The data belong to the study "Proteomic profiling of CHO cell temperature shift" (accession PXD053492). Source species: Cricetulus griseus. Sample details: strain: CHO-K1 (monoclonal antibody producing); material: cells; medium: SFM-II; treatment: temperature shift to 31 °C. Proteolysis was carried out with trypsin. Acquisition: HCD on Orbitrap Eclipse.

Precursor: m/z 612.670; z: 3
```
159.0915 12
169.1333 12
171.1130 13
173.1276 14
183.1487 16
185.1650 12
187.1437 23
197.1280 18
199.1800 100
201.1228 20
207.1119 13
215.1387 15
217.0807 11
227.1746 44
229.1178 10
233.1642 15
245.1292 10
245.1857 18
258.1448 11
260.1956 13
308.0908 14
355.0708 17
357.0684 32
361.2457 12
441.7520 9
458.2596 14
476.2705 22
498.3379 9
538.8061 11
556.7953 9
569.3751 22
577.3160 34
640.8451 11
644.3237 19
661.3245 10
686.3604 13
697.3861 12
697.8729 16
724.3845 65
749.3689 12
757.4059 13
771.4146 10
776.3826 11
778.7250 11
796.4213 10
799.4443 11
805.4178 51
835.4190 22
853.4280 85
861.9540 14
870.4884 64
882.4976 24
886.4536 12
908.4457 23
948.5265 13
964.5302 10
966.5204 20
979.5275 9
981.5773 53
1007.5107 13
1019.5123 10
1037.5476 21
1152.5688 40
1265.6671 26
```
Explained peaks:
y(2) +IK	260.1956
y(3) +T	361.2457
y(4) +D	476.2705
y(5) +T	577.3160
y(6) +F	724.3845
y(7) +E	853.4280
y(8) +I	966.5204
y(9) +A	1037.5476
y(10) +D	1152.5688
y(11) +L	1265.6671
y(12)^2 +K	697.3861
y(14)^2 +SE	805.4178
y(15)^2 +L	861.9540
b(2) +LL	227.1746
b(7)	799.4443
b(8) +A	870.4884
y(4)-H2O	458.2596
y(7)-H2O	835.4190
y(14)-H2O^2	796.4213
a(2)	199.1800
internal-LS-CO	173.1276
internal-TI-CO	187.1437
internal-TI-H2O	197.1280
internal-LS	201.1228
internal-TI	215.1387
internal-SE	217.0807
internal-LD	229.1178
internal-EK	258.1448
Proposed sequence: LLSEKLDAIEFTDTIK
Confidence: almost certain
PTMs: none
Formula: C83H138N18O28
Matched intensity: 60%
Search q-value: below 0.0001
Neutral mass: 1834.988 Da